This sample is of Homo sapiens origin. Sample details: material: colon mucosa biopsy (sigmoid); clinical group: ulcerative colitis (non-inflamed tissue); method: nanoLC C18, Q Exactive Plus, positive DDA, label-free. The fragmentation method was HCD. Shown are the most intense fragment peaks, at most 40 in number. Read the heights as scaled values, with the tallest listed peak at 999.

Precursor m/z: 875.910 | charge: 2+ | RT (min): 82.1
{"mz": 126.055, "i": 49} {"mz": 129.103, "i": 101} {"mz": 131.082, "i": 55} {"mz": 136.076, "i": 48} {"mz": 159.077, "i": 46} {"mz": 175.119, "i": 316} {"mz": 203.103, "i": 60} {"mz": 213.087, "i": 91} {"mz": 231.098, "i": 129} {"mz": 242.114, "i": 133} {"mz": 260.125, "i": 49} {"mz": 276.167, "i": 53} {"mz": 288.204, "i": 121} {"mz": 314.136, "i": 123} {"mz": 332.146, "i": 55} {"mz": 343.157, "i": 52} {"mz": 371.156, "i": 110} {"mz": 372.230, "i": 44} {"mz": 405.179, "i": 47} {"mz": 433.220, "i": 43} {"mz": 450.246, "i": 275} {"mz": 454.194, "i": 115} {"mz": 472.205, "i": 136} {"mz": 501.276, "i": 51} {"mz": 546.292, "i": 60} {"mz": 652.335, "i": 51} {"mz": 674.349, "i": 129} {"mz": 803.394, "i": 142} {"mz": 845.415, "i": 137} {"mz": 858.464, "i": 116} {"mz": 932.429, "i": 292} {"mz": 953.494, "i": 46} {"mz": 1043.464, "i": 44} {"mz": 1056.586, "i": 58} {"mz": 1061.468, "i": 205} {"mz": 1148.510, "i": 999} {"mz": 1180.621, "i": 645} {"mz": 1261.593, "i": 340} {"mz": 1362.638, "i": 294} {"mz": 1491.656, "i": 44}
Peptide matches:
#1 SATETLSEEEQEELR [fairly confident]
PTMs: none
Elemental formula: C70H115N19O33
Matched intensity: 67%
Cleavages seen: 12 of 14
Protein: Tumor protein D52 (TPD52, P55327)
Location: 66-80
Measured neutral mass: 1749.805 Da
Order not shown by the fragments: S1-A2
Ion assignments:
m/z 131.082: a2
m/z 159.077: b2
m/z 175.119: y1
m/z 203.103: int. TE-CO
m/z 213.087: int. TE-H2O
m/z 231.098: int. TE
m/z 242.114: b3-H2O
m/z 260.125: b3
m/z 288.204: y2
m/z 314.136: int. TET-H2O
m/z 332.146: int. TET
m/z 371.156: b4-H2O
m/z 472.205: b5-H2O
m/z 546.292: y4
m/z 674.349: y5
m/z 803.394: y6
m/z 932.429: y7
m/z 1043.464: y8-H2O
m/z 1061.468: y8
m/z 1148.510: y9
m/z 1261.593: y10
m/z 1362.638: y11